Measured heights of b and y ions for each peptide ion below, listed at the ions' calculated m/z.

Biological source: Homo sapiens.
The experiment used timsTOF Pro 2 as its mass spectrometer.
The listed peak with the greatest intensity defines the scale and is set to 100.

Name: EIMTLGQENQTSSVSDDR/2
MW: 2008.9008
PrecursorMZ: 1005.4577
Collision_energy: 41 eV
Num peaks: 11
290.146 58 y2
405.173 58 y3
475.222 100 b4
492.205 77 y4
591.273 39 y5
678.305 50 y6
765.337 36 y7
773.386 36 b7
866.385 19 y8
1144.530 34 b10
1237.529 19 y11

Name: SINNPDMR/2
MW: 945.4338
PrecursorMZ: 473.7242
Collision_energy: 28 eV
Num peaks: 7
306.159 47 y2
315.166 16 b3
421.186 27 y3
429.209 18 b4
518.239 100 y4
632.282 63 y5
746.325 62 y6

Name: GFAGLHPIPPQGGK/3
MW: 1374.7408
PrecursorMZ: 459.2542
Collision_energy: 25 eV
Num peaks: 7
465.761 35 y9^2
486.267 30 y5
550.814 62 y11^2
583.320 60 y6
586.333 100 y12^2
586.814 52 b12^2
793.436 26 b8

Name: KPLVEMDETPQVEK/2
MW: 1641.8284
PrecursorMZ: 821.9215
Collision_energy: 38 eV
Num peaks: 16
226.155 100 b2
339.239 33 b3
375.224 38 y3
438.307 32 b4
503.282 36 y4
567.350 44 b5
600.335 84 y5
698.391 51 b6
701.383 35 y6
813.417 73 b7
830.425 21 y7
942.460 16 b8
945.452 57 y8
1043.508 32 b9
1076.493 81 y9
1205.535 62 y10

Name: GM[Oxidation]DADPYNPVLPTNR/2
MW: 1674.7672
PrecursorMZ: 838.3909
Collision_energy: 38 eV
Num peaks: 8
320.091 57 b3
391.128 92 b4
487.262 33 y4
506.155 95 b5
600.346 75 y5
796.468 100 y7
880.314 38 b8
1076.435 16 b10

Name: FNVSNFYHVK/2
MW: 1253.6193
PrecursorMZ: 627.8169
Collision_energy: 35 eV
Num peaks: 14
246.181 26 y2
262.119 88 b2
361.187 24 b3
383.240 35 y3
448.219 35 b4
546.303 73 y4
562.262 9 b5
693.372 33 y5
709.330 36 b6
807.415 36 y6
894.447 100 y7
993.515 18 y8
1009.453 18 b8
1108.521 13 b9

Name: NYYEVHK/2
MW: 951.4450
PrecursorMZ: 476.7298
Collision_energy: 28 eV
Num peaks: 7
278.114 14 b2
284.172 48 y2
383.240 45 y3
441.177 11 b3
512.283 46 y4
675.346 100 y5
838.409 17 y6

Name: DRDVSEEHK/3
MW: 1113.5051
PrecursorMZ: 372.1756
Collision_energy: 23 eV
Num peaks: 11
272.135 21 b2
284.172 19 y2
387.162 100 b3
413.214 18 y3
486.231 40 b4
542.257 37 y4
573.263 24 b5
629.289 35 y5
702.305 11 b6
728.357 10 y6
831.348 13 b7

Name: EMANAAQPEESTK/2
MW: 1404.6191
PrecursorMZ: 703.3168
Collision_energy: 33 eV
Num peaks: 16
248.160 41 y2
261.090 19 b2
332.127 32 b3
335.193 24 y3
446.170 29 b4
464.235 28 y4
517.208 25 b5
588.245 23 b6
593.278 12 y5
690.330 100 y6
716.303 32 b7
818.389 35 y7
889.426 42 y8
960.463 12 y9
1074.506 13 y10
1145.543 6 y11

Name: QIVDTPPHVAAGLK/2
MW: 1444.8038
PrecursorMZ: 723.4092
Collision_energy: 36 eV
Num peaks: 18
242.150 54 b2
317.218 51 y3
341.218 70 b3
388.255 59 y4
456.245 36 b4
459.293 67 y5
557.293 95 b5
558.361 13 y6
654.346 13 b6
695.420 62 y7
792.473 17 y8
889.525 100 y9
987.526 16 b9
990.573 84 y10
1058.563 28 b10
1105.600 28 y11
1129.600 29 b11
1204.668 62 y12

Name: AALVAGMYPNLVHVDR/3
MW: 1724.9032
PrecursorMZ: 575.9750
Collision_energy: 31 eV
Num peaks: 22
256.166 40 b3
290.146 17 y2
355.234 44 b4
369.716 37 y6^2
389.214 71 y3
426.271 17 b5
426.738 26 y7^2
475.264 100 y8^2
483.293 27 b6
526.273 65 y4
556.796 38 y9^2
614.333 7 b7
625.342 40 y5
650.827 28 y11^2
686.346 26 y12^2
735.880 40 y13^2
738.426 13 y6
776.403 7 b15^2
792.422 28 y14^2
852.469 34 y7
949.521 57 y8
1112.585 22 y9